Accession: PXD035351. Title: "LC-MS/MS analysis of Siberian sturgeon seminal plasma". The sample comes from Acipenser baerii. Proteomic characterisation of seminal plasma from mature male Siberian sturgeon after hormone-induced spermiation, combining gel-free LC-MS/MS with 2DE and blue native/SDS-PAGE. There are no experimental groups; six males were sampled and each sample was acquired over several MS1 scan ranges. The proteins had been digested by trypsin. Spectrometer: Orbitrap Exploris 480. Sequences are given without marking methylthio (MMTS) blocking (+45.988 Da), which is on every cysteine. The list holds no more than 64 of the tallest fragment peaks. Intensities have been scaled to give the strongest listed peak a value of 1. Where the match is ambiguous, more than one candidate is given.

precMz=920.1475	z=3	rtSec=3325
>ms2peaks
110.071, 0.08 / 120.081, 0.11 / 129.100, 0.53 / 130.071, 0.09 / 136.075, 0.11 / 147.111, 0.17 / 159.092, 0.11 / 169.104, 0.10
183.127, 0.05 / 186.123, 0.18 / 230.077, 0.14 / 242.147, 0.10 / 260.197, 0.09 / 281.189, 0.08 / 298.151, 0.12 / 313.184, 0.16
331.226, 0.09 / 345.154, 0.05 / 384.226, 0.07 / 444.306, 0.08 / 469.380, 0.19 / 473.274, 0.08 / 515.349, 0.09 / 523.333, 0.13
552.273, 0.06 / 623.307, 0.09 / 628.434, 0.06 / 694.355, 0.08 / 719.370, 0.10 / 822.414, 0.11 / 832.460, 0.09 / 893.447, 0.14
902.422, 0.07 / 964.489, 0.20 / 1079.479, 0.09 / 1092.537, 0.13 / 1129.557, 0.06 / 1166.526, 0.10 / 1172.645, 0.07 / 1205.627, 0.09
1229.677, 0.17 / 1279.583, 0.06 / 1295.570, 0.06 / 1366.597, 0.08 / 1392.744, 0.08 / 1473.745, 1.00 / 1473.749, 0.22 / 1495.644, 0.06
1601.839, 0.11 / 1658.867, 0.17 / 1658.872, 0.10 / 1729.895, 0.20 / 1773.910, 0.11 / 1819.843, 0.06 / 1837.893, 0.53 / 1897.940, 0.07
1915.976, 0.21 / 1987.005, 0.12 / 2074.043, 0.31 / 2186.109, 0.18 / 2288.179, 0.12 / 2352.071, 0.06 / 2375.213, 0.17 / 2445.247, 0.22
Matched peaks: y_4 at 552.273, y_5 +A at 623.307, y_6 +A at 694.355, y_7 +Q at 822.414, y_8 +A at 893.447, y_9 +A at 964.489, y_10 +Q at 1092.537, y_11 +L at 1205.627, y_14 +PGN at 1473.745, y_15 +K at 1601.839, y_16 +G at 1658.867, y_17 +A at 1729.895, y_18 +W at 1915.976, y_19 +A at 1987.005, y_20 +S at 2074.043, y_22 +TL at 2288.179, y_23 +S at 2375.213, b_3 +ALQ at 313.184, b_4 +A at 384.226, y_18-H2O at 1897.940, internal GK at 186.123, internal SAW at 345.154, immonium F at 120.081, immonium W at 159.092
Sequence: ALQASTLSAWAGKPGNLQAAQAAFTER - 99%
Mass error: +0.3 ppm
Share of listed intensity explained: 45%
Bonds covered: 18 of 26
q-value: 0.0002